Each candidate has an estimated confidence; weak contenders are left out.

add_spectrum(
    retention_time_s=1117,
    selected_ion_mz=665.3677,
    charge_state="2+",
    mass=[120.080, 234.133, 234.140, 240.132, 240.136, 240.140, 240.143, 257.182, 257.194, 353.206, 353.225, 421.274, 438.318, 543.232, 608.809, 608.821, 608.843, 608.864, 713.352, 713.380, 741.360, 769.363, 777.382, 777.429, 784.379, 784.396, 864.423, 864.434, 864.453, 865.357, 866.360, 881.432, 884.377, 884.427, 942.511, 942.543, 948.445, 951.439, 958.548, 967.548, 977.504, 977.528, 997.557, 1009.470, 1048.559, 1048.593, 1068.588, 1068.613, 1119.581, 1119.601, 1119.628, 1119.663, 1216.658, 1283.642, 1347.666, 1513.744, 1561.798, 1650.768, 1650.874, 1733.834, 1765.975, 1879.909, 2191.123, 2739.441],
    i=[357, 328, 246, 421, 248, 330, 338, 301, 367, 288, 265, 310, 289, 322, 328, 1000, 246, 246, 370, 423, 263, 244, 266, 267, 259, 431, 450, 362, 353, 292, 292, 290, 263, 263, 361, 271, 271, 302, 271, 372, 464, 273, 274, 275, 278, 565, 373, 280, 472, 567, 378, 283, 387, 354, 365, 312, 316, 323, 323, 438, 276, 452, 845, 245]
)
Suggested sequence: LPAALSATEIEKS, 99%
Elemental formula: C58H100N14O21 | Theoretical neutral mass: 1328.7187 Da | Precursor error: +1.6 ppm | Bond coverage: 8 of 12 | Species: Homo sapiens | Observed mass: 1328.721 Da
Annotation: y2+ = 234.140 | b4+ = 353.225 | y12++ = 608.821 | y7+ = 777.382 | y8+ = 864.434 | b10+ = 967.548 | y9+ = 977.504 | y10+ = 1048.559 | y11+ = 1119.581 | y12+ = 1216.658
Another precursor seems to contribute: DTQFVRFDSDAASPRGEP [z=3] - y7+ = 713.352 | y8+ = 784.396 | b8+ = 1009.470 | y15+ = 1650.768 | y17+ = 1879.909

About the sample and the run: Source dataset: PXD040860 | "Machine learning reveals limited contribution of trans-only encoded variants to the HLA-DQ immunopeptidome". The biological source of the sample is Homo sapiens. The sample: run type: fraction series; strain: IHW09031; material: HLA-homozygous B lymphoblastoid cells; medium: RPMI with 15% fetal bovine serum and sodium pyruvate; extract: HLA-DQ-bound peptides (SPVL3 antibody affinity eluate); fraction: RP-HPLC fraction 20. The peptides went into the measurement without being digested by a protease. The mass spectrometer was TripleTOF 5600.